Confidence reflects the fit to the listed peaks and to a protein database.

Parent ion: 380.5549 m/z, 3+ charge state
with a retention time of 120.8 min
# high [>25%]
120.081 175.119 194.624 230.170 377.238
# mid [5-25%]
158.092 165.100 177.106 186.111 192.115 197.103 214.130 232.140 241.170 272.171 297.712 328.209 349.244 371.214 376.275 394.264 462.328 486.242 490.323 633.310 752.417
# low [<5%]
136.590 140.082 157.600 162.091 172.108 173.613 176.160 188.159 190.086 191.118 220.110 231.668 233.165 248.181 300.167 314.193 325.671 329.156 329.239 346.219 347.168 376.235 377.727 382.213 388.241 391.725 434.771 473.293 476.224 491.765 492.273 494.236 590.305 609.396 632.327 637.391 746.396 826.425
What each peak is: 175.119 is y1 +R, 388.241 is y3 +GR, 194.624 is y3(2+), 325.671 is y5(2+) +FD, 382.213 is y6(2+) +I, 377.238 is b1 +[TMT6plex]-F, 490.323 is b2 +I, 637.391 is b3 +F, 752.417 is b4 +D, 158.092 is y1-NH3, 314.193 is y2-NH3, 157.600 is y2-NH3(2+), 371.214 is y3-NH3, 186.111 is y3-NH3(2+), 486.242 is y4-NH3, 632.327 is y5-H2O, 633.310 is y5-NH3, 746.396 is y6-NH3, 349.244 is a1, 462.328 is a2, 609.396 is a3, 214.130 is int GR, 329.156 is int DGR, 476.224 is int FDGR, 120.081 is imm. F, 230.170 is cleaved tag
Hits:
  [TMT6plex]-FIFDGRR	very likely, 95%
Elemental formula: C50[13C]4H83N14[15N]O12
Theoretical neutral mass: 1138.6450 Da
Precursor error: -1.9 ppm
Backbone bonds with an ion: 5 of 6
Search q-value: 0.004
Protein's organism: Homo sapiens
Peptide ends: one end was not made by the enzyme

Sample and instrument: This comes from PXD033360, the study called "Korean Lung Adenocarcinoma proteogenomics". Sample source (organism): Homo sapiens. Conditions of this sample: material: lung tissue; clinical group: never-smoker lung adenocarcinoma without EGFR or ALK alteration; extract: tryptic peptides, high-pH reversed-phase fraction, global proteome; fraction: 23. The proteins underwent trypsin digestion. Acquired on Q Exactive with HCD.